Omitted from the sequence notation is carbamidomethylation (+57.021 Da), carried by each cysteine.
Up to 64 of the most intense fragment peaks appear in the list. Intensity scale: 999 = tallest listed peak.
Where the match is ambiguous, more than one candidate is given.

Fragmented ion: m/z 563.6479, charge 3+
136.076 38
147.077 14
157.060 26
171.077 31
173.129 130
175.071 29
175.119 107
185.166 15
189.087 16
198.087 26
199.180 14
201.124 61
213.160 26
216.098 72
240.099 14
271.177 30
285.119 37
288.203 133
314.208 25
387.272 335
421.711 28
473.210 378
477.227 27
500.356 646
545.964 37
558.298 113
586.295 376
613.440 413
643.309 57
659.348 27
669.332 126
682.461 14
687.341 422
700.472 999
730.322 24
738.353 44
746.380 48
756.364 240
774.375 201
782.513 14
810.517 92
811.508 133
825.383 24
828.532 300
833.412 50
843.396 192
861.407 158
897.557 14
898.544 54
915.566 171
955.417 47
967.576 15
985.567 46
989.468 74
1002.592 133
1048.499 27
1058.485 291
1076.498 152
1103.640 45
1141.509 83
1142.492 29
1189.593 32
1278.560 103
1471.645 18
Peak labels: y6 at 700.47 | y4 at 500.36 | b6 at 687.34 | y5 at 613.44 | b4 at 473.21 | b5 at 586.30 | y3 at 387.27 | y7 at 828.53 | b10-H2O at 1058.49 | b7-H2O at 756.36 | b7 at 774.38 | b8-H2O at 843.40 | y8 at 915.57 | b8 at 861.41 | b10 at 1076.50 | y7-NH3 at 811.51 | y2 at 288.20 | y9 at 1002.59 | internal SL-CO at 173.13 | b6-H2O at 669.33 | a5 at 558.30 | y1 at 175.12 | y7-H2O at 810.52 | b9 at 989.47 | internal SQ at 216.10 | internal SL at 201.12 | y8-NH3 at 898.54 | a8 at 833.41 | a7 at 746.38 | y9-NH3 at 985.57 | y10 at 1103.64 | internal TS-H2O at 171.08 | y2-NH3 at 271.18 | internal SS at 175.07 | a6 at 659.35 | a10 at 1048.50 | internal LV at 213.16 | internal SS-H2O at 157.06 | internal SQ-H2O at 198.09 | internal SLL at 314.21 | internal TS at 189.09 | internal LV-CO at 185.17 | internal SS-CO at 147.08 | y8-H2O at 897.56 | y6-H2O at 682.46
Leading candidate: SRNDITSSQSLLVIR
Certainty: 0.95
Chemical formula: C70H125N23O25; Calculated mass: 1687.9217 Da; Precursor mass error: +0.1 ppm; Matched intensity: 91%; Bond coverage: 11 of 14; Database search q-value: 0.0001; From protein: Leucine-rich PPR motif-containing protein, mitochondrial (LOC113497831, A0A7E5VYJ3); Location: 90-104; Precursor neutral mass: 1687.922 Da; Residues the ladder does not order: S1-D4

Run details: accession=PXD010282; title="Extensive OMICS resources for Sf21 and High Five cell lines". The study's record names Spodoptera frugiperda and Trichoplusia ni. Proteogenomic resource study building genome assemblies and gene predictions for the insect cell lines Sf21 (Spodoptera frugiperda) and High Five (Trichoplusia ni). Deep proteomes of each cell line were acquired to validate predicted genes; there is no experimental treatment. The sample: strain: High Five; material: cells; extract: tryptic peptides, high pH reversed-phase prefractionated; method: MaxQuant Andromeda peak list, HCD FTMS. Proteolysis was carried out with trypsin. Note that fragments of known charge are reported as if singly charged.